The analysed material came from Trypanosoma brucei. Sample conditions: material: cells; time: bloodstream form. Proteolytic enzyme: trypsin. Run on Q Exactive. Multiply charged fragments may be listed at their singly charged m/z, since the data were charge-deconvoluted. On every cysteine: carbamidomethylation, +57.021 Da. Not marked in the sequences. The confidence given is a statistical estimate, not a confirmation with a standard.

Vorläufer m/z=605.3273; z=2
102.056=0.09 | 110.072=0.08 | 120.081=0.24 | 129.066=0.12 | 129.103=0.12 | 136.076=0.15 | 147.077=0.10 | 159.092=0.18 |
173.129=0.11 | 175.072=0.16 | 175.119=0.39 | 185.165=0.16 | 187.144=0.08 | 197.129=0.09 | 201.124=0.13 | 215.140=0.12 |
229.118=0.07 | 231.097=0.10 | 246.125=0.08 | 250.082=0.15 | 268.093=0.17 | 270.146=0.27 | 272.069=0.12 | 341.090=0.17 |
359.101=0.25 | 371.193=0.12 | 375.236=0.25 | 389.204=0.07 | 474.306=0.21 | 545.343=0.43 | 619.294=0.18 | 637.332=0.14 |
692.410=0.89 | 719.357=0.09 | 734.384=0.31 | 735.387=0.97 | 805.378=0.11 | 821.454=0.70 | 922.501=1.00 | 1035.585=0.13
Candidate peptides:
#1 SSLTEFAVSLR [very high, 99%]
Modifications: none; Formula: C53H88N14O18; Monoisotopic mass: 1208.6401 Da; Matched intensity: 61%; Cleavages seen: 8 of 10; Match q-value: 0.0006
Peak assignments: 102.056 = immonium E, 120.081 = immonium F, 147.077 = a2, 173.129 = SL-28 internal, 175.072 = b2, 175.119 = y1, 187.144 = LT-28 internal, 197.129 = LT-18 internal, 201.124 = SL internal, 215.140 = LT internal, 231.097 = TE internal, 270.146 = b3-18, 371.193 = b4-18, 375.236 = y3, 389.204 = b4, 474.306 = y4, 545.343 = y5, 692.410 = y6, 821.454 = y7, 922.501 = y8, 1035.585 = y9